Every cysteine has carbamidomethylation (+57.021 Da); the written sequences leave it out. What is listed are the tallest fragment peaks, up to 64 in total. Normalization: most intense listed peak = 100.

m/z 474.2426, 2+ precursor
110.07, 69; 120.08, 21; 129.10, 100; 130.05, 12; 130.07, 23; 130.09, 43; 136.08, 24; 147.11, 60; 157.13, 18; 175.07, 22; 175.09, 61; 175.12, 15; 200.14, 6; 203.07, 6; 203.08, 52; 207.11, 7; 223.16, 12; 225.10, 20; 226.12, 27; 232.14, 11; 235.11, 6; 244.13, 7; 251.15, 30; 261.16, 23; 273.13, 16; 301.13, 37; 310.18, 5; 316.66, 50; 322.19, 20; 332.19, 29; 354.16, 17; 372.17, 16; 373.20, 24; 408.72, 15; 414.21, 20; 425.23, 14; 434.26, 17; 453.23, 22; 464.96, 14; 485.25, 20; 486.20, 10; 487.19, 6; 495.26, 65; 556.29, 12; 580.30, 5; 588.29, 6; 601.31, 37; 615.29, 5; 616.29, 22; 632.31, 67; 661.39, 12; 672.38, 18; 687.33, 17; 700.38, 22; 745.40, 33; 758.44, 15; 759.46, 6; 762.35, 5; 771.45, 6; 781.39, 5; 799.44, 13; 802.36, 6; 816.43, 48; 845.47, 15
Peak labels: y1 +K = 147.11, y2 +N = 261.16, y3 +A = 332.19, y4 +Y = 495.26, y5 +H = 632.31, y5 2+ = 316.66, y6 +L = 745.40, y6 2+ = 373.20, y7 +A = 816.43, y7 2+ = 408.72, b2 +MA = 203.08, b4 +LH = 453.23, b5 +Y = 616.29, b6 +A = 687.33, y1-H2O = 129.10, y1-NH3 = 130.09, y2-NH3 = 244.13, y5-NH3 = 615.29, a2 = 175.09, a4 = 425.23, a5 = 588.29, YA-CO internal = 207.11, LH-CO internal = 223.16, YA internal = 235.11, LH internal = 251.15, HY-CO internal = 273.13, HY internal = 301.13, ALH internal = 322.19, HYA internal = 372.17, LHY internal = 414.21, ALHY internal = 485.25, imm. H = 110.07, imm. Y = 136.08
Candidate: MALHYANK (99%)
PTMs: none
Monoisotopic mass: 946.4695 Da
Precursor mass error: +1.2 ppm
Explained intensity: 71%
Backbone bonds with an ion: 7 of 7
Organism: Homo sapiens
Precursor neutral mass: 946.471 Da
Residues whose order the peaks leave open: none

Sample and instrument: In terms of species, the sample is from Homo sapiens. Precursor fragmentation: HCD.